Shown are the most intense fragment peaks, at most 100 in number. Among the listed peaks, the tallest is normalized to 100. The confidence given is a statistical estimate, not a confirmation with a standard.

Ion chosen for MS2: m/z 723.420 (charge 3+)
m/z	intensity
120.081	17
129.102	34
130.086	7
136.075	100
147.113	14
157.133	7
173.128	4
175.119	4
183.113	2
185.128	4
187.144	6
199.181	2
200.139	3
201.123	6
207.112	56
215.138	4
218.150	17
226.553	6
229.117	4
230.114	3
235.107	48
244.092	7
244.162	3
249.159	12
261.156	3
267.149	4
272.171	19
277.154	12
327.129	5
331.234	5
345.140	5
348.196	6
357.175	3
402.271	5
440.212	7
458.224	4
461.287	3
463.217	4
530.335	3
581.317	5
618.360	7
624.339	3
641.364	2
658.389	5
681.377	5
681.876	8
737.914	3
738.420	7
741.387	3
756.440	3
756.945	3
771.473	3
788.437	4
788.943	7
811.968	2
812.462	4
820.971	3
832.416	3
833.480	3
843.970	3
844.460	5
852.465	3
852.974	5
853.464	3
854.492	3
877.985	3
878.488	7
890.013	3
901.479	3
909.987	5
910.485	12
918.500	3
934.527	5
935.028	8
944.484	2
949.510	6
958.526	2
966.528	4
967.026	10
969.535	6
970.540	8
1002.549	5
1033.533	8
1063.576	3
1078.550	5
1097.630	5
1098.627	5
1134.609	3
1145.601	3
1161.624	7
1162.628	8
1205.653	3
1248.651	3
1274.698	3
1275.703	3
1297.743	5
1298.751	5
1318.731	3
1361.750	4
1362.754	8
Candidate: IYLPHLILAAETSKPIFNK
Estimated probability: 0.99
Modified residues: none
Chemical formula: C104H166N24O26
Matched intensity: 32%
Backbone bonds with an ion: 12 of 18
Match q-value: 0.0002
Source protein: Methionine synthase (Ferpe_0975, H9UC42)
Protein's organism: Fervidobacterium pennivorans
Residues whose order the peaks leave open: I1-Y2, P4-H5, S13-K14, P15-F17
Annotated peaks: y1 147.113, y2 261.156, y5 618.360, y7 833.480, y8 934.527, y9 1063.576, y10 1134.609, y11 1205.653, y12 1318.731, y16^2 890.013, b2 277.154, b5 624.339, y1-H2O 129.102, y1-NH3 130.086, a2 249.159, internal LPHL 461.287, imm. F 120.081, imm. Y 136.075
Probably mixed in: YALDQTISIKDM(+15.99)IQQAIAK/3 at m/z 722.72, with y2 218.150, b2 235.107, y3 331.234, y4 402.271, b4 463.217, y6 658.389, y7 771.473, y8 918.500, y9 1033.533, y10 1161.624, b11 1248.651, y12 1361.750

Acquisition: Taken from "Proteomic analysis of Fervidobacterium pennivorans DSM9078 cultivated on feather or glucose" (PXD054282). The material is from Fervidobacterium pennivorans DSM 9078. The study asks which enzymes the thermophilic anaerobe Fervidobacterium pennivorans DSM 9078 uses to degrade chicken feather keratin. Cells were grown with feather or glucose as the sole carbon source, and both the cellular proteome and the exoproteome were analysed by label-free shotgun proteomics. Recorded for this sample: strain: DSM 9078; genome: CP003260. Proteolysis: trypsin. Acquisition instrument: Orbitrap Exploris 480.